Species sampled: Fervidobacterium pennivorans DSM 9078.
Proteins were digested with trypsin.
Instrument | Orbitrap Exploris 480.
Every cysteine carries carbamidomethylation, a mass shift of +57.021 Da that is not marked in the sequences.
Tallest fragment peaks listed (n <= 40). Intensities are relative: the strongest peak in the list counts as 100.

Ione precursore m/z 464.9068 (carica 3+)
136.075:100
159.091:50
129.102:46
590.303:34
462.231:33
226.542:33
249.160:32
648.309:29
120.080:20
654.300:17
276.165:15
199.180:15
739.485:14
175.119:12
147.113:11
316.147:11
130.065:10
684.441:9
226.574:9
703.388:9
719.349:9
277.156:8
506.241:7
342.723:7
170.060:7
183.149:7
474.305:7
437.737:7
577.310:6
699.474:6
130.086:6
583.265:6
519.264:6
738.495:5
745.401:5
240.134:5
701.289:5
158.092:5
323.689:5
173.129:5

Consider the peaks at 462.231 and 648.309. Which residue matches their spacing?
Observed 186.078, residue mass 186.079, matched to tryptophan (W).

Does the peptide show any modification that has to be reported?
Negative.

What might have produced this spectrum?
VKWYPAWGETR
How sure: 99%

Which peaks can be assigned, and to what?
136.075  Imm-Y
159.091  Imm-W
462.231  y4
648.309  y5
276.165  y2
175.119  y1
316.147  y5-NH3²⁺
719.349  y6
577.310  b4
745.401  b6
158.092  y1-NH3

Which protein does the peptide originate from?
Isoleucine--tRNA ligase (ileS, Q9XDB4), residues 425 to 435.

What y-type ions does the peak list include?
y1, y2, y4, y5 and y6.

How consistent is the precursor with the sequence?
Error in ppm: 0.0 (calculated m/z 464.9068).

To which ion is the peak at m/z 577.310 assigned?
m/z 577.310 is assigned as b4, that is, the first 4 residues (VKWY), charge 1+.